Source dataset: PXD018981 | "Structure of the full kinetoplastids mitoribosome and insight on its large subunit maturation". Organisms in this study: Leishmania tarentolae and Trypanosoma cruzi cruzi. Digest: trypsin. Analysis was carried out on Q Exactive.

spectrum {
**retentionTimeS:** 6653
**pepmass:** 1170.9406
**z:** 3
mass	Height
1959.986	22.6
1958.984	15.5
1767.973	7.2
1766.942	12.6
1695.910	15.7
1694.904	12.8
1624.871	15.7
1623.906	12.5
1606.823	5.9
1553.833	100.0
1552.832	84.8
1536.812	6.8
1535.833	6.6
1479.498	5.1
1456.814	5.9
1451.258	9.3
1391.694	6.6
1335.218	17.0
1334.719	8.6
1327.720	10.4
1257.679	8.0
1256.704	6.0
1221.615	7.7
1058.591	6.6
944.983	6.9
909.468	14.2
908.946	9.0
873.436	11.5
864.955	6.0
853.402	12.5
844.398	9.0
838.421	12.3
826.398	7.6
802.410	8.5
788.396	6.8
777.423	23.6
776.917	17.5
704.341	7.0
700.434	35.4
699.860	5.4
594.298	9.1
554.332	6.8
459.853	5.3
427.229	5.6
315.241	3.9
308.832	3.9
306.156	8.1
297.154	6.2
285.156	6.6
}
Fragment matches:
| m/z | ion |
|---|---|
| 285.156 | b4 |
| 297.154 | AAPG internal |
| 306.156 | PAH internal |
| 554.332 | PKAEK internal |
| 594.298 | b9-H2O |
| 700.434 | y6 |
| 776.917 | y15²⁺ |
| 777.423 | y15²⁺+i |
| 802.410 | b20²⁺ |
| 844.398 | b11 |
| 873.436 | b22²⁺ |
| 1327.720 | y12 |
| 1552.832 | y15 |
| 1553.833 | y15+i |
| 1606.823 | y16-NH3 |
| 1694.904 | y17 |
| 1695.910 | y17+i |
| 1958.984 | b25 |
| 1959.986 | b25+i |
Peptide matches: {"GLGGGGGGVTMPAHAVAAAAAAAAAPGAAAQEEVPKAEKK": "60%"}
Measured neutral mass: 3509.800 Da